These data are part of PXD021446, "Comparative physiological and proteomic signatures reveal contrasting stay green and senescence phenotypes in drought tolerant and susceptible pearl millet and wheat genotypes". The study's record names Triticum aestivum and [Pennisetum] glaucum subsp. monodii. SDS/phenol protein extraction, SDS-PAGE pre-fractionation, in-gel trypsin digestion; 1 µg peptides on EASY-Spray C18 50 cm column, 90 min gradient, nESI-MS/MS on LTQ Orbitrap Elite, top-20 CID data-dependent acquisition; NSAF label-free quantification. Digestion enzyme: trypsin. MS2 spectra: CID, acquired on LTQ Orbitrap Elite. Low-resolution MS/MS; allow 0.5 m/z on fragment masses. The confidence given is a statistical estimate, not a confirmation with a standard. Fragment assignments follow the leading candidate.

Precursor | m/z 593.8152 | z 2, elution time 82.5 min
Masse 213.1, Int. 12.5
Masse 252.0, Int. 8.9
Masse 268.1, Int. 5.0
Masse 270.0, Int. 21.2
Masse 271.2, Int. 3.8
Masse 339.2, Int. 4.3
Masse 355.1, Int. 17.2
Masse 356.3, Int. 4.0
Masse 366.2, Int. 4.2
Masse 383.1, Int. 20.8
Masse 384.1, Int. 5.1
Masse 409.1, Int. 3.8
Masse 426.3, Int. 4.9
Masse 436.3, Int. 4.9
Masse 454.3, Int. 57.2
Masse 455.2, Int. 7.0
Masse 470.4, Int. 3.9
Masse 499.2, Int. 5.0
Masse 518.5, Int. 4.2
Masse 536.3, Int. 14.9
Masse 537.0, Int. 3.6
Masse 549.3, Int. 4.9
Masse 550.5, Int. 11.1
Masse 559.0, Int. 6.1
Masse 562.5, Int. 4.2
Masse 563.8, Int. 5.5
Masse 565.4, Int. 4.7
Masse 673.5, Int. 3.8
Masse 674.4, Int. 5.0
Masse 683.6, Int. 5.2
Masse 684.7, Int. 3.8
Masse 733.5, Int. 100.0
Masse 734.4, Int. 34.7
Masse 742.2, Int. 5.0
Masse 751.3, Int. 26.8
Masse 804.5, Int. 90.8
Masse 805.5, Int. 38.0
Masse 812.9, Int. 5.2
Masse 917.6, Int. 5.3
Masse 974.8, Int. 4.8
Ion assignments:
213.1  b2
252.0  b3-H2O
270.0  b3
355.1  a4
383.1  b4
384.1  b4 13C
426.3  a5
436.3  b5-H2O
454.3  b5
455.2  b5 13C
536.3  y10^2
733.5  y6
734.4  y6 13C
804.5  y7
805.5  y7 13C
917.6  y8
974.8  y9
Candidates:
* DPGLAPNSFLR	99%
Formula: C53H83N15O16
Calculated monoisotopic mass: 1185.6142 Da
Precursor mass error: +1.4 ppm
Share of listed intensity explained: 77%
Bonds covered: 5 of 10
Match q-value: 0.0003
Measured neutral mass: 1185.616 Da
Order taken from the database: P6-R11